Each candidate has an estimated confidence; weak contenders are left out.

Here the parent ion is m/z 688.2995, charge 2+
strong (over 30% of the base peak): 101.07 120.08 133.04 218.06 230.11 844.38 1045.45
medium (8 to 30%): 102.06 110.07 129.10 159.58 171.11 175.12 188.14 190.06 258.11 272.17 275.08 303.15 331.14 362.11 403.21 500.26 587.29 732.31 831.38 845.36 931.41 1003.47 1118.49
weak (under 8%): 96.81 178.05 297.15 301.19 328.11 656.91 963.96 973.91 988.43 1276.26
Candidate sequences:
1) LGC(cam)GGSPC(cam)SPMPR: 99%
PTMs: carbamidomethylation on C3 and carbamidomethylation on C8
Chemical formula: C54H90N18O18S3
Theoretical neutral mass: 1374.5843 Da
Precursor mass error: +0.1 ppm
Intensity explained: 52%
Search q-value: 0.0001
Source protein: Multiple epidermal growth factor-like domains protein 8 (MEGF8, Q7Z7M0)
Taxon: Homo sapiens
Measured neutral mass: 1374.584 Da
Peaks accounted for: imm C(cam) 133.04, b2 171.11, y1 175.12, y2 272.17, int GC(cam)G 275.08, a3 303.15, b3 331.14, int C(cam)GGS 362.11, y3 403.21, y4 500.26, y5 587.29, y7 844.38, y8 931.41, y9 988.43, y10 1045.45

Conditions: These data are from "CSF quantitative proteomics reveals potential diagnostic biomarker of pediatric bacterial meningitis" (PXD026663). Sample organism: Homo sapiens. Recorded for this sample: material: cerebrospinal fluid. Enzyme used for proteolysis: trypsin. The instrument used was Q Exactive. The software merged each recognised isotope cluster into one peak at charge 1.